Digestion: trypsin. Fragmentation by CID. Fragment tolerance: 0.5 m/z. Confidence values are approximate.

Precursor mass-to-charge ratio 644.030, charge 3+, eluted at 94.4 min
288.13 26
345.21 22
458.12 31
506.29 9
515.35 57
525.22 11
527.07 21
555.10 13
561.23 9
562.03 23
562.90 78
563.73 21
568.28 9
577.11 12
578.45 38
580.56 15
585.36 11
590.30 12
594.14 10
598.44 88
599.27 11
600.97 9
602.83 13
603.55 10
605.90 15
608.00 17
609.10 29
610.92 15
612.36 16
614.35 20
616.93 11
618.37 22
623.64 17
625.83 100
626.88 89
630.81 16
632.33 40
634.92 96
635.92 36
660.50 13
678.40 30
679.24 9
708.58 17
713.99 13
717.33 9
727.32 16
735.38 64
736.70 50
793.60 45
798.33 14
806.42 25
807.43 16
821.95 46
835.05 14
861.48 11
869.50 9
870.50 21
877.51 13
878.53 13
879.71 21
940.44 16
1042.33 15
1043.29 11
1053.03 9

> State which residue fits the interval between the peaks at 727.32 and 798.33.
Here the gap is 71.01, a match for alanine (A) with its residue mass of 71.04.

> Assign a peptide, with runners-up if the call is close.
TAAELAVAAAALAAGYGIGLR
Chance of being right: 99%
Close rivals: -

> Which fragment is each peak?
y2 (288.13) | y3 (345.21) | y4 (458.12) | y5 (515.35) | b13^2 (562.90) | b14^2 (598.44) | y13^2 (602.83) | y6 (678.40) | y6 iso1 (679.24) | b16^2 (708.58) | y7-H2O (717.33) | b8 (727.32) | y7 (735.38) | b17^2 (736.70) | b18^2 (793.60) | b9 (798.33) | y8 (806.42) | y8 iso1 (807.43) | b19^2 (821.95) | b10 or b20-H2O^2 (869.50) | y9 (877.51) | y19^2 (879.71) | b11 (940.44)

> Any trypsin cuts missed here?
No missed cleavages.

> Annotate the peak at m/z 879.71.
The peak at m/z 879.71 is the ion y19^2, which here means the last 19 residues (AELAVAAAALAAGYGIGLR), charge 2+.

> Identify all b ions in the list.
b8, b9, b11, b13, b14, b16, b17, b18 and b19.